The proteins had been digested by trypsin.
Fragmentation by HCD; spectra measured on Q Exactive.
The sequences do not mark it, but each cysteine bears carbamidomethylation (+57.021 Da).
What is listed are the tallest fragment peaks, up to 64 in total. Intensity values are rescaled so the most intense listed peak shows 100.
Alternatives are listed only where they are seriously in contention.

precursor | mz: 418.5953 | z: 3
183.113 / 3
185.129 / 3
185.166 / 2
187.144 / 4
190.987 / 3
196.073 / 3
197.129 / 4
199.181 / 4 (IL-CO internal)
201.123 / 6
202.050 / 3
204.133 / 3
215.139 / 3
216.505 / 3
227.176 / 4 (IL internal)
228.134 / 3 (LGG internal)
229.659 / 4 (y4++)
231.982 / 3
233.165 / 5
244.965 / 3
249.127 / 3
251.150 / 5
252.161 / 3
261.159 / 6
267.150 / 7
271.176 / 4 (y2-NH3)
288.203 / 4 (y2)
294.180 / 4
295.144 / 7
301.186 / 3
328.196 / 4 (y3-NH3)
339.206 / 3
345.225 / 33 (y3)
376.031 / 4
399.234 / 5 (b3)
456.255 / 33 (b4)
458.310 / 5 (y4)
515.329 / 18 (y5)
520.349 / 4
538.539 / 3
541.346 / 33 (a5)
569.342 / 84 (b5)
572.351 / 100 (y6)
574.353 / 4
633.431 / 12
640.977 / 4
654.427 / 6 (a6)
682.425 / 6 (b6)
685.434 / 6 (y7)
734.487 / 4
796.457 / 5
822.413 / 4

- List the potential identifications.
  RLEGILGGLGLR
Match confidence: almost certain
Other candidates: none

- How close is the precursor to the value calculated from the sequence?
  Calc. m/z 418.5945, error +2.0 ppm.

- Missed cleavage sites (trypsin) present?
  Uncut after R1; total 1.

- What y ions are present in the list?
  y2, y3, y4, y5, y6 and y7.

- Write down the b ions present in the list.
  b3, b4, b5 and b6.